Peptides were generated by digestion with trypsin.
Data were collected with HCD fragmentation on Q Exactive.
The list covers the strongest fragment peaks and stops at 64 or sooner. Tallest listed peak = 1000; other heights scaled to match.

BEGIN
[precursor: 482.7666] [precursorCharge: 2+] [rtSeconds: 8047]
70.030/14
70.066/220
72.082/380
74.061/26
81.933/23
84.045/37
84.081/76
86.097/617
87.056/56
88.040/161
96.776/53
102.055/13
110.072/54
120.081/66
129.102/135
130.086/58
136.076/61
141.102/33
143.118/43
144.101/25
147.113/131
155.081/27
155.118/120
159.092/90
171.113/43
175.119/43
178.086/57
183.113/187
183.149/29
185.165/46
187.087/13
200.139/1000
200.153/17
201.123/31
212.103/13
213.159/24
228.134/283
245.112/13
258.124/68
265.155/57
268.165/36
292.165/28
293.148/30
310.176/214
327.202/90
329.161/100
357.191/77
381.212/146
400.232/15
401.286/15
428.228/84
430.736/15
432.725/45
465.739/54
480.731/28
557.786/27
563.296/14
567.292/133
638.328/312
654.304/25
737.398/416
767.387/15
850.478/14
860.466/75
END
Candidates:
* NLVAWAYK, 99%
Modified residues: none; Precursor mass error: +0.9 ppm; Share of listed intensity explained: 74%; Bond coverage: 7 of 7; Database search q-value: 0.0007; Neutral mass: 963.519 Da; Residues the ladder does not order: none
Explained peaks: V immonium at 72.082; K-NH3 immonium at 84.081; L/I immonium at 86.097; a1 at 87.056; y1-H2O at 129.102; y1-NH3 at 130.086; Y immonium at 136.076; int VA-CO at 143.118; y1 at 147.113; W immonium at 159.092; int VA at 171.113; int LV-CO at 185.165; a2 at 200.139; int LV at 213.159; b2 at 228.134; int AW at 258.124; y2-H2O at 292.165; y2-NH3 at 293.148; y2 at 310.176; b3 at 327.202; int AWA at 329.161; int VAW at 357.191; y3 at 381.212; int VAWA at 428.228; y4 at 567.292; y5 at 638.328; y6 at 737.398; y7 at 850.478